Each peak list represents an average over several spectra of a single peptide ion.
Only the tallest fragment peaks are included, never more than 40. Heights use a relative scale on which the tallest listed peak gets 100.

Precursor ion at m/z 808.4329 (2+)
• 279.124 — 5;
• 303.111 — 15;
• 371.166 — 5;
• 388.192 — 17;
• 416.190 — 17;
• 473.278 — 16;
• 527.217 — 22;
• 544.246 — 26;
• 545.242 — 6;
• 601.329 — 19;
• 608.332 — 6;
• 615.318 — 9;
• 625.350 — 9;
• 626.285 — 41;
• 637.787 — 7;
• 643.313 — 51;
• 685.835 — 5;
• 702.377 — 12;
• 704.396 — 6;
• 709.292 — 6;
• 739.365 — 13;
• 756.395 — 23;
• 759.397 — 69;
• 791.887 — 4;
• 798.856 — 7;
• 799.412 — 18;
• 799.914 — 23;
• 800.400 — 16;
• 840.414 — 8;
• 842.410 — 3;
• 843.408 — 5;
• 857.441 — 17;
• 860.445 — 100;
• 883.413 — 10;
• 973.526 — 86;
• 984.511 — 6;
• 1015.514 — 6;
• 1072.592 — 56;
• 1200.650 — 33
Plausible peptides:
#1 MGNIQVLTGTQGQIR [secure]
Mods: none
Theoretical neutral mass: 1614.8512 Da
Intensity explained: 88%
Bond coverage: 9 of 14
Residues the ladder does not order: M1-N3, G12-R15
What each peak is:
y4: 473.278
y5: 601.329
y6: 702.377
y7: 759.397
y8: 860.445
y9: 973.526
y10: 1072.592
y11: 1200.650
b3: 303.111
b4: 416.190
b5: 544.246
b6: 643.313
b7: 756.395
b8: 857.441
b10: 1015.514
b5-17: 527.217
b6-17: 626.285
b7-17: 739.365
b8-17: 840.414
a4: 388.192
a6: 615.318
prec-18^2+: 799.412
prec-17^2+: 799.914
b5 isotope: 545.242

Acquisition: Sample origin: Zea mays. The peptide ions were fragmented by CID.